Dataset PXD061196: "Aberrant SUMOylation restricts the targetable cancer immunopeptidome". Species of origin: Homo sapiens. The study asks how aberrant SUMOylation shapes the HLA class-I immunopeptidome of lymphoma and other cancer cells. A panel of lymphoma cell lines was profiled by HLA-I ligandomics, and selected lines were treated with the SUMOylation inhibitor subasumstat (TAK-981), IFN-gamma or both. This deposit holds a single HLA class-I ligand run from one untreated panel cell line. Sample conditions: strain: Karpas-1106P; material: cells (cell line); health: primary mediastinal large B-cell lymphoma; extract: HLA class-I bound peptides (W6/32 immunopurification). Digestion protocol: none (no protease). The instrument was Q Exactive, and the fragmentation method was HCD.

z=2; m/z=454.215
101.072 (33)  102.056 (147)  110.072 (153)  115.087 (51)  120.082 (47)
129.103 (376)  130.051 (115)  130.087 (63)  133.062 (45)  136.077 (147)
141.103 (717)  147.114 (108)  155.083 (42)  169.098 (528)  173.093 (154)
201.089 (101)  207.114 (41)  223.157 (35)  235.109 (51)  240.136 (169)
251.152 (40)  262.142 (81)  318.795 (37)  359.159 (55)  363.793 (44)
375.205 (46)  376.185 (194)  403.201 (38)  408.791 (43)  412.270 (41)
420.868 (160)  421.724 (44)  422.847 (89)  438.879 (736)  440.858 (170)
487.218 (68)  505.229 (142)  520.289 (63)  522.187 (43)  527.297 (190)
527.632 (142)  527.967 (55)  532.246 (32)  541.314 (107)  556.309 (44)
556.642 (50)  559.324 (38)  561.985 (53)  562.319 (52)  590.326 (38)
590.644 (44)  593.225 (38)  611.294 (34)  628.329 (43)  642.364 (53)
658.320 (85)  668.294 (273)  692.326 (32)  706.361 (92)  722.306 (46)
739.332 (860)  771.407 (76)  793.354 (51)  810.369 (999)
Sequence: PAAYENDK
Confidence in the match: 99%
Also possible: none
Monoisotopic mass: 906.4083 Da
Bonds covered: 7 of 7
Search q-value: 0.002
Protein match: Cytochrome b-c1 complex subunit 8 (UQCRQ, O14949)
Species: Homo sapiens
Measured neutral mass: 906.415 Da
Peaks accounted for:
101.072 (33) [none]  102.056 (147) [immonium E]  110.072 (153) [none]  115.087 (51) [none]  120.082 (47) [none]
129.103 (376) [y1-H2O]  130.051 (115) [none]  130.087 (63) [y1-NH3]  133.062 (45) [none]  136.077 (147) [immonium Y]
141.103 (717) [a2]  147.114 (108) [y1]  155.083 (42) [none]  169.098 (528) [b2]  173.093 (154) [none]
201.089 (101) [none]  207.114 (41) [int(AY-CO)]  223.157 (35) [none]  235.109 (51) [int(AY)]  240.136 (169) [b3]
251.152 (40) [none]  262.142 (81) [y2]  318.795 (37) [none]  359.159 (55) [y3-NH3]  363.793 (44) [none]
375.205 (46) [a4]  376.185 (194) [y3]  403.201 (38) [b4]  408.791 (43) [none]  412.270 (41) [none]
420.868 (160) [none]  421.724 (44) [none]  422.847 (89) [none]  438.879 (736) [none]  440.858 (170) [none]
487.218 (68) [y4-H2O]  505.229 (142) [y4]  520.289 (63) [none]  522.187 (43) [int(YEND)]  527.297 (190) [none]
527.632 (142) [none]  527.967 (55) [none]  532.246 (32) [b5]  541.314 (107) [none]  556.309 (44) [none]
556.642 (50) [none]  559.324 (38) [none]  561.985 (53) [none]  562.319 (52) [none]  590.326 (38) [none]
590.644 (44) [none]  593.225 (38) [none]  611.294 (34) [none]  628.329 (43) [none]  642.364 (53) [none]
658.320 (85) [none]  668.294 (273) [y5]  692.326 (32) [none]  706.361 (92) [none]  722.306 (46) [y6-NH3]
739.332 (860) [y6]  771.407 (76) [none]  793.354 (51) [none]  810.369 (999) [y7]